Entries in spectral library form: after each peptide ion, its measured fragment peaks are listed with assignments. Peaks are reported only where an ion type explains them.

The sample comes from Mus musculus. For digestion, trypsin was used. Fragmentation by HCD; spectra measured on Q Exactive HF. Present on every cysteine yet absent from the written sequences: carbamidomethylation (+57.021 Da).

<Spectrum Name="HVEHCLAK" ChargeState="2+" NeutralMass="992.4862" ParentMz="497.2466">
<mz>129.1018 130.0860 133.0427 147.1122 209.1388 218.1487 237.1335 267.1081 298.0953 332.1350 348.1650 366.1753 427.1361 491.2610 503.2336 663.2610 757.3642</mz>
<intensity>81 43 20 60 100 38 48 14 14 55 51 48 20 20 21 17 33</intensity>
<assignment>"y1-H2O" "y1-NH3" "immonium C(cam)" "y1" "a2" "y2" "b2" "internal EH" "internal HC" "b5²⁺" "b3-H2O" "b3" "internal EHC" "y4" "b4" "b5" "y6"</assignment>
</Spectrum>
Est. probability: 0.99

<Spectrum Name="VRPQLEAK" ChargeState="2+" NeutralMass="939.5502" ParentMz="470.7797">
<mz>129.1018 130.0859 147.1122 200.1380 201.1222 218.1489 226.1175 239.1489 256.1767 481.2867 566.3748 594.3698 685.3782 695.4153 723.4104 766.4565 794.4476</mz>
<intensity>100 62 67 12 7 54 16 41 19 25 19 24 14 29 66 17 19</intensity>
<assignment>"y1-H2O" "y1-NH3" "y1" "y2-H2O" "y2-NH3" "y2" "internal PQ" "b2-NH3" "b2" "b4" "a5" "b5" "y6" "a6" "b6" "a7" "b7"</assignment>
</Spectrum>
Est. probability: 0.99

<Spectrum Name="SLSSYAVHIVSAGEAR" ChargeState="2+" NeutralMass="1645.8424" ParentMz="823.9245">
<mz>136.0749 173.1280 175.1182 201.1230 223.1550 229.1276 237.1313 246.1544 251.1016 251.1485 270.1418 320.1225 322.1387 338.1308 357.1739 409.1698 432.2154 470.2570 470.7466 573.2640 590.2855 591.2768 609.2832 689.3515 723.8608 802.4351 845.4108 939.4974 1038.5626 1109.6012 1272.6444 1446.7151</mz>
<intensity>19 59 23 35 5 6 7 34 8 6 7 10 7 7 9 8 6 7 6 7 32 23 8 62 8 53 22 100 42 39 17 8</intensity>
<assignment>"immonium Y" "a2" "y1" "b2" "internal HI-CO" "y2-NH3" "internal VH" "y2" "internal SY" "internal HI" "b3-H2O" "internal SSY-H2O" "internal SYA" "internal SSY" "b4-H2O" "internal SSYA" "y4" "y9²⁺" "b9-H2O²⁺" "y6-NH3" "y6" "b6-H2O" "b6" "y7" "y14²⁺" "y8" "b8" "y9" "y10" "y11" "b13" "y14"</assignment>
</Spectrum>
Est. probability: 0.99

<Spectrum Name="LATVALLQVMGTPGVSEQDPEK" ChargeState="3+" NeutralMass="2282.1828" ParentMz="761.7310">
<mz>129.1018 147.1122 155.0810 157.0967 157.1331 173.1276 185.1277 200.1386 201.1225 228.1327 242.1492 254.1490 268.1645 272.1592 284.1956 286.1749 341.2186 343.1976 367.2319 373.2066 438.2683 456.2794 488.2358 543.2565 551.3535 569.3634 616.2914 745.3331 832.3641 931.4304 988.4520 1085.5068 1243.5732</mz>
<intensity>20 28 43 12 32 34 41 16 20 11 29 21 29 16 11 20 11 11 17 79 14 17 12 47 28 19 14 12 57 13 35 100 19</intensity>
<assignment>"y1-H2O" "y1" "internal PG" "internal GV" "a2" "internal TV-CO" "b2" "internal QV-CO" "internal TV" "internal QV" "internal LQ" "internal PGV" "b3-H2O" "internal ATV" "internal VAL" "b3" "internal LQV" "internal ATVA" "b4-H2O" "y3" "b5-H2O" "b5" "y4" "y10²⁺" "b6-H2O" "b6" "y5" "y6" "y7" "y8" "y9" "y10" "y12"</assignment>
</Spectrum>
Est. probability: 0.99

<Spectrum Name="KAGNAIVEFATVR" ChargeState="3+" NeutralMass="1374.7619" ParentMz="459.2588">
<mz>120.0804 158.0914 173.1272 175.1181 201.1220 274.1852 375.2287 442.2363 446.2693 555.3199 593.3358 722.3824 821.4470</mz>
<intensity>100 9 9 47 9 4 9 12 11 11 16 14 5</intensity>
<assignment>"b3-H2O²⁺" "y1-NH3" "internal TV-CO" "y1" "internal TV" "y2" "y3" "b5" "y4" "b6" "y5" "y6" "y7"</assignment>
</Spectrum>
Est. probability: 0.99

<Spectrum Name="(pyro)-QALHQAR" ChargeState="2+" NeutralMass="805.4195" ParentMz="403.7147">
<mz>155.0804 158.0916 175.1181 183.0749 223.1537 246.1548 251.1484 256.1389 266.1241 312.6805 356.1997 357.1853 374.2127 395.2020 433.2187 450.2404 494.2429 511.2710 561.2736 624.3546</mz>
<intensity>11 25 90 6 8 41 8 71 12 6 10 14 100 6 17 8 12 61 8 7</intensity>
<assignment>"a2" "y1-NH3" "y1" "b2" "internal LH-CO" "y2" "internal LH" "y4²⁺" "internal HQ" "y5²⁺" "y3-H2O" "y3-NH3" "y3" "precursor-NH3²⁺" "b4" "internal ALHQ" "y4-NH3" "y4" "b5" "y5"</assignment>
</Spectrum>
Est. probability: 0.99